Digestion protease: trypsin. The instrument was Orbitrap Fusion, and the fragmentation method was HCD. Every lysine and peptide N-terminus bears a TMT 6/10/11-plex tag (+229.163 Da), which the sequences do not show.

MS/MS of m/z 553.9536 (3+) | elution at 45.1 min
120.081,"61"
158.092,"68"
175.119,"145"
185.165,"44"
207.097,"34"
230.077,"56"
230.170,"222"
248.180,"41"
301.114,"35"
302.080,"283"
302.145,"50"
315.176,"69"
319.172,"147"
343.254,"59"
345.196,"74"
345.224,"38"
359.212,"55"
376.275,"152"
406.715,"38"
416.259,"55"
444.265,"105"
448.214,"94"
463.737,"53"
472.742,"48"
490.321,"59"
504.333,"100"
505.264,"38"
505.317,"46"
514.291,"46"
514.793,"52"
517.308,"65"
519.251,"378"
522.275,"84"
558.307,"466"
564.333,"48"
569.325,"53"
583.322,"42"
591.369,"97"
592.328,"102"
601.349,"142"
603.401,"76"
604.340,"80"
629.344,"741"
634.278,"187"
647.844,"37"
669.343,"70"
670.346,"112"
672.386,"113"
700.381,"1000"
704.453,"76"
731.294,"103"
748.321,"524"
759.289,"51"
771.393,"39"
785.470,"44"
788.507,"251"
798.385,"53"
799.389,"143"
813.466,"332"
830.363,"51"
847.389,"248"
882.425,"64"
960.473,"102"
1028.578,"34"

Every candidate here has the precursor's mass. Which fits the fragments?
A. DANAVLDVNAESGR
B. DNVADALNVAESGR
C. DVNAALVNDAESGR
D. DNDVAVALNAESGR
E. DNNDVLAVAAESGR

Choose C, DVNAALVNDAESGR.

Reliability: 99%
Ion assignments:
mz,ion
158.09,y1-NH3
175.12,y1
230.08,internal-ND
230.17,cleaved tag
301.11,internal-NDA
302.15,y3-NH3
319.17,y3
345.20,b1
444.27,b2
448.21,y4
519.25,y5
558.31,b3
601.35,a4
629.34,b4
634.28,y6
672.39,a5
700.38,b5
731.29,y7-NH3
748.32,y7
785.47,a6
813.47,b6
830.36,y8-NH3
847.39,y8
960.47,y9